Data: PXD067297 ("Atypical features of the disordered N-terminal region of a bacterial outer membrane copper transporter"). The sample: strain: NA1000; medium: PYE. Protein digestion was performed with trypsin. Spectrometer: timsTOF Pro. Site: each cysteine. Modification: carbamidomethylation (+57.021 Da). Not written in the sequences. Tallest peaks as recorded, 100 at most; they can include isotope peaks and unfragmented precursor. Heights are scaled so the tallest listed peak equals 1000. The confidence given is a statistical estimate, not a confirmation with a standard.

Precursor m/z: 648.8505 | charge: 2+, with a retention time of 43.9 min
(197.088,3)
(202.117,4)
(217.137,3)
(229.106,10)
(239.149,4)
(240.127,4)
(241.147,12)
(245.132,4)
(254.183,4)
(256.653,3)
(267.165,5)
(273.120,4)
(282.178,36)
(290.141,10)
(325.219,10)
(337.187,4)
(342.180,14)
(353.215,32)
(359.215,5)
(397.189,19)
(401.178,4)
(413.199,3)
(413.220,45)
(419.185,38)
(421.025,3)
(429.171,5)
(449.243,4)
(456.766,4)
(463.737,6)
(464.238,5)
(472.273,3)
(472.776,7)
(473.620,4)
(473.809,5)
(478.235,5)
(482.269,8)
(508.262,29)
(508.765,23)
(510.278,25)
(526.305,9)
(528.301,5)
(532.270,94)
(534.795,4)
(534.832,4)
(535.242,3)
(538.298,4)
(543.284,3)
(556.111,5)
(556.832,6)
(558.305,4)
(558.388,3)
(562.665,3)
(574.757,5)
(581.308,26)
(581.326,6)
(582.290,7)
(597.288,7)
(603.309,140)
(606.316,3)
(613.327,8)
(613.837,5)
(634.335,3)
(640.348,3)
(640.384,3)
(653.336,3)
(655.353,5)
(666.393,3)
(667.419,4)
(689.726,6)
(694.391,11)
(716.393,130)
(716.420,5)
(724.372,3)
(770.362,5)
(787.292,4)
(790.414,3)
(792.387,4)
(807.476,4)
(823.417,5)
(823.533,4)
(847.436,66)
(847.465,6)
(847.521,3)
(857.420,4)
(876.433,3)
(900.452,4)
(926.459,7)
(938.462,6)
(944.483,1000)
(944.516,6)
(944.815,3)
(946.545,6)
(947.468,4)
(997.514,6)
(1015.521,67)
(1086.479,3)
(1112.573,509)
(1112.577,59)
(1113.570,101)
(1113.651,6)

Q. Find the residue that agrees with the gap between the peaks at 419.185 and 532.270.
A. The gap amounts to 113.085; the matching residue is leucine or isoleucine (L/I) at residue mass 113.084.

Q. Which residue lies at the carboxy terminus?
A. Arginine, symbol R.

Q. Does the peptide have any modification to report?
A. Nope.

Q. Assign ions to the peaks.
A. 290.141 y(2), 419.185 y(3), 532.270 y(4), 603.309 y(5), 716.393 y(6), 847.436 y(7), 944.483 y(8), 1015.521 y(9), 508.262 y(9)²⁺, 1112.577 y(10), 613.327 y(11)²⁺, 282.178 b(3), 353.215 b(4), 581.308 b(6), 694.391 b(7), 273.120 y(2)-NH3, 401.178 y(3)-H2O, 926.459 y(8)-H2O, 463.737 y(8)-H2O²⁺, 997.514 y(9)-H2O, 254.183 a(3), 325.219 a(4), 640.348 precursor-NH3²⁺, 217.137 int. ML-CO, 245.132 int. ML, 397.189 int. PAPM, 413.220 int. APML, 526.305 int. PMLAI, 464.238 y(8)-H2O²⁺ isotope, 508.765 y(9)²⁺ isotope

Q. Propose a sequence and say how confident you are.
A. ALPAPMLAIEDR - high

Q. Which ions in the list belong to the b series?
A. b3, b4, b6 and b7.

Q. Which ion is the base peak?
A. The annotation at m/z 944.483 is y(8), which stands for the last 8 residues (PMLAIEDR), charge 1+.

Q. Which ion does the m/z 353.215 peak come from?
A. That peak, m/z 353.215, is b(4): the first 4 residues (ALPA), charge 1+.